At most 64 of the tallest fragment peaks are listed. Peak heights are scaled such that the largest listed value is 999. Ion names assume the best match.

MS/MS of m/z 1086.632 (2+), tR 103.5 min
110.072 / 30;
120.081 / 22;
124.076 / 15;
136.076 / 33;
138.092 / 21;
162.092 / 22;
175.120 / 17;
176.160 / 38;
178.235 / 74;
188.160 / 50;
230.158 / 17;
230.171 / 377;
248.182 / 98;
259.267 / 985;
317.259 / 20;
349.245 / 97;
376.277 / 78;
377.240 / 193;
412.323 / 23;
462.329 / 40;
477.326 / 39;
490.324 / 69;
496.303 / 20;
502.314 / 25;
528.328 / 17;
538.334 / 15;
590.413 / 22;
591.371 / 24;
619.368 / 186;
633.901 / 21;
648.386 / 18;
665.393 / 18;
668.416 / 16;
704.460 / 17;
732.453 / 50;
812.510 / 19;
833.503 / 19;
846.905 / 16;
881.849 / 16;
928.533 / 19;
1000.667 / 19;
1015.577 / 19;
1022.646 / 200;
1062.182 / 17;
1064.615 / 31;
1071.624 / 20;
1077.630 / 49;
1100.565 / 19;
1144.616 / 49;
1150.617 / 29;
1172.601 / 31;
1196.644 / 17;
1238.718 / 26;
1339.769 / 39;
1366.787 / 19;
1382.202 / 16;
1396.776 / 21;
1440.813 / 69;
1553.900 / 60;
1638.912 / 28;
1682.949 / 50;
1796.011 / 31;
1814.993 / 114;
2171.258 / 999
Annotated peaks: 376.277 y1 | 477.326 y2 | 590.413 y3 | 1000.667 y7 | 1238.718 y9 | 1339.769 y10 | 1440.813 y11 | 1553.900 y12 | 1682.949 y13 | 1796.011 y14 | 377.240 b1 | 490.324 b2 | 619.368 b3 | 732.453 b4 | 833.503 b5 | 1172.601 b8 | 349.245 a1 | 462.329 a2 | 591.371 a3 | 704.460 a4 | 1144.616 a8 | 1077.630 parent-H2O^2+ | 120.081 imm F | 230.171 cleaved tag
Assignment: [TMT6plex]-FIELTTSEPISILTK[TMT6plex] plus a sodium ion in place of a proton (+21.982 Da), site not determined (90%)
Measured neutral mass: 2171.249 Da

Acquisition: Sample species: Bacillus subtilis PY79. Conditions of this sample: strain: PY79; material: mature spores; extract: high pH reversed-phase peptide fraction; fraction: 6. The protein sample was treated with trypsin for digestion. Note that the instrument was Orbitrap Fusion.